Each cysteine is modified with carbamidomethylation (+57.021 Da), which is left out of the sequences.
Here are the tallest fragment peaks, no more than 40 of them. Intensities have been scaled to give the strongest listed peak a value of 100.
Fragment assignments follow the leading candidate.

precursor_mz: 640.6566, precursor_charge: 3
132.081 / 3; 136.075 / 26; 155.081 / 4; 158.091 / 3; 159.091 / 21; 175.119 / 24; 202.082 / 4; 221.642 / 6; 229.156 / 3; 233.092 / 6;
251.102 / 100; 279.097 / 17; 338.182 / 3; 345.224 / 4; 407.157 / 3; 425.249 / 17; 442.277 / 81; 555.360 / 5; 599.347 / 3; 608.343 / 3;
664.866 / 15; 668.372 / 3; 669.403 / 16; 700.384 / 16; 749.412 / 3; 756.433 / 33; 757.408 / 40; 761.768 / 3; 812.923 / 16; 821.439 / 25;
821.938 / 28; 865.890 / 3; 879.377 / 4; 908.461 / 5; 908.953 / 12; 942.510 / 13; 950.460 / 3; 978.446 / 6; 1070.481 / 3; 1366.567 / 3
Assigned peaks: no assignments
Interpretation: unidentified

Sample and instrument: Sample source (organism): Mus musculus. The study profiles post-translational modifications, especially lysine acetylation, of FLAG-tagged Dnmt3L immunoprecipitated from mouse embryonic stem cells. The aim is to find acetylated lysines that control Dnmt3L protein stability and the cells' developmental potential. A single gel-LC-MS/MS run is deposited. Protease used: trypsin. For these measurements the instrument was Q Exactive.